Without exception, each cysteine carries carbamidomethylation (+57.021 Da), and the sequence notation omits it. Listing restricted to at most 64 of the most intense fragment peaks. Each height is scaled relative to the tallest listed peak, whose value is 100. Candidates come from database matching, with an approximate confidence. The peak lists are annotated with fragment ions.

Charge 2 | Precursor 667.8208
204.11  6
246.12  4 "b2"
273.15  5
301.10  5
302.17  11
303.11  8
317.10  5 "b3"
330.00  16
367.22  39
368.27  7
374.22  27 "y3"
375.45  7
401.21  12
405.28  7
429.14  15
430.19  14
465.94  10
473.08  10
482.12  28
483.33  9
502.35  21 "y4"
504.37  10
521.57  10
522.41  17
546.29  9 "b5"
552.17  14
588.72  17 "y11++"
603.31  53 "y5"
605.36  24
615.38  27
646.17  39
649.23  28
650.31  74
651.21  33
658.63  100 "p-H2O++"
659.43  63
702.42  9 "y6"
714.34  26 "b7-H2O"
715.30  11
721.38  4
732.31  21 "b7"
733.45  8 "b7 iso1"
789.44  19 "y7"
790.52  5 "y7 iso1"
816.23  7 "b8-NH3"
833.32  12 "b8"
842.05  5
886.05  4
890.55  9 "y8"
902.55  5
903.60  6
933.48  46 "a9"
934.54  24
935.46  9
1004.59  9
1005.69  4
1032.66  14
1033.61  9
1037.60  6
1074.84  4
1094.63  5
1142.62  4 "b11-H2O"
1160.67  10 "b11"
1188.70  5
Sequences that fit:
1. (+43.01)-DSAQTSVTQAQR [85%]
2. something unlisted [15%]
Bonds covered: 10 of 11
Protein match: Nuclear mitotic apparatus protein 1 (NUMA1, Q14980)
Position in protein: 632-643
Protein's organism: Homo sapiens
Neutral mass: 1333.627 Da

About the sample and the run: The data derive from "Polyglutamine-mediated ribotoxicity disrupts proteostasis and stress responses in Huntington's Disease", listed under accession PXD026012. Organisms in this study: Homo sapiens and Mus musculus. Sample conditions: method: CID, ion trap MS/MS peak list (MaxQuant). The digest was prepared with trypsin. Fragment tolerance: 0.5 m/z.